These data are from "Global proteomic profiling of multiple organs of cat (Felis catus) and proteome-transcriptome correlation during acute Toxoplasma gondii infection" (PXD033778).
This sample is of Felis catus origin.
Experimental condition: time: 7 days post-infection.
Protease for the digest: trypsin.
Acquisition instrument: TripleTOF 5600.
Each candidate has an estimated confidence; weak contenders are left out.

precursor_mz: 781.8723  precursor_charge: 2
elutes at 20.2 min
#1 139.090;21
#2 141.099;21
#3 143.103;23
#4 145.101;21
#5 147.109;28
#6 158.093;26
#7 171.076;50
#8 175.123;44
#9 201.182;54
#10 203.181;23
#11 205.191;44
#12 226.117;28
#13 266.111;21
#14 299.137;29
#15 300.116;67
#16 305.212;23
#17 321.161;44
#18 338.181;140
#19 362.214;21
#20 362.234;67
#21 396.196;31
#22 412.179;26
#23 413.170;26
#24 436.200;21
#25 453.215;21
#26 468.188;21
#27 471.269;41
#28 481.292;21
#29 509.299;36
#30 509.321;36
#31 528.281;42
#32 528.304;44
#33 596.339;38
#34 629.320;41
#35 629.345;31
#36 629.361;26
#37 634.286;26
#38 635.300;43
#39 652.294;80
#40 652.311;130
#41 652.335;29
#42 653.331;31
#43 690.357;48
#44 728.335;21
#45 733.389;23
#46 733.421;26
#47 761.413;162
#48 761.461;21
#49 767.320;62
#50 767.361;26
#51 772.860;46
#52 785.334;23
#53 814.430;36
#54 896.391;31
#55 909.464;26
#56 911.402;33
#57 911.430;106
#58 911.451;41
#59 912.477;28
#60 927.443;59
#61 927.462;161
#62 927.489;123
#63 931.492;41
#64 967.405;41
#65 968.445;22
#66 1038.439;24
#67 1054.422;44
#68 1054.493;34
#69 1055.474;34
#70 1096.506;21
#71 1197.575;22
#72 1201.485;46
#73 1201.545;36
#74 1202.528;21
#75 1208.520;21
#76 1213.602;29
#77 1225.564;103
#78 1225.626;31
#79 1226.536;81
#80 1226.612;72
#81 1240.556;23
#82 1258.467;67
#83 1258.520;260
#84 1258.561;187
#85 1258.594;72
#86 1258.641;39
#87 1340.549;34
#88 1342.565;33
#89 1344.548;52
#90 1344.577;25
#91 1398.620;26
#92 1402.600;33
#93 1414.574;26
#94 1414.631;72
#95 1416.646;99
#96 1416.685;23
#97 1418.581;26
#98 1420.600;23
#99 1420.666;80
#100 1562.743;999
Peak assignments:
| m/z | ion |
|---|---|
| 158.093 | y1-17 |
| 305.212 | cleaved tag |
| 321.161 | y2-17 |
| 338.181 | y2 |
| 362.234 | b1 |
| 509.299 | b2 |
| 596.339 | b3 |
| 634.286 | y5-18 |
| 652.311 | y5 |
| 767.320 | y6 |
| 772.860 | parent-18^2+ |
| 896.391 | y7 |
| 911.451 | b6 |
| 967.405 | y8 |
| 1096.506 | b8 |
| 1197.575 | a9 |
| 1208.520 | b9-17 |
| 1225.564 | b9 |
| 1562.743 | parent |
Proposed sequence: [+304.2054]-GFSAEDQGEYR (99%)
Modifications: an iTRAQ 8-plex tag on the N-terminus
Formula: C60[13C]7H99N18[15N]O24
Precursor mass error: -1.0 ppm
Matched intensity: 34%
Backbone bonds with an ion: 8 of 10
Protein match: Non-specific serine/threonine protein kinase (TMEM132A, A0ABI7ZWD4)
Protein positions: 5244-5254
Protein's organism: Felis catus
Neutral mass: 1561.730 Da